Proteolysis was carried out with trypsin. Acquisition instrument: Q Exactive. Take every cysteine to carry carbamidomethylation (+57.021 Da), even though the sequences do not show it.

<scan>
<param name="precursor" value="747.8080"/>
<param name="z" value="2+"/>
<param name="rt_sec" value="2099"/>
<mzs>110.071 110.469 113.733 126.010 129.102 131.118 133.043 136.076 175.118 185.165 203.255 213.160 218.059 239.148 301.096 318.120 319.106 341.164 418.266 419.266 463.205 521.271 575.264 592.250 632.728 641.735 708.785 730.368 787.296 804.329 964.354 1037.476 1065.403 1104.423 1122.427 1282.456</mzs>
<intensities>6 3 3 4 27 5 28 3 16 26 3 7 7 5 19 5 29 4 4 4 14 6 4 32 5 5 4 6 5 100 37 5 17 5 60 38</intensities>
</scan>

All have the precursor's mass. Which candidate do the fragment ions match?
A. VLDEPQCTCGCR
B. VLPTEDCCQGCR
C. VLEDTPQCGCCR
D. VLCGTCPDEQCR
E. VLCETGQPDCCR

Option D. Matched b and y fragment ions: 4 for A, 4 for B, 4 for C, 10 for D and 5 for E.

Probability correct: 99%
Peak annotations:
133.043,imm. C(cam)
175.118,y1
185.165,a2
213.160,b2
218.059,internal CG
301.096,internal CGT-H2O
318.120,y2-NH3
319.106,internal CGT
463.205,y3
592.250,y4
632.728,y10-H2O(2+)
641.735,y10(2+)
787.296,y6-NH3
804.329,y6
964.354,y7
1065.403,y8
1104.423,y9-H2O
1122.427,y9
1282.456,y10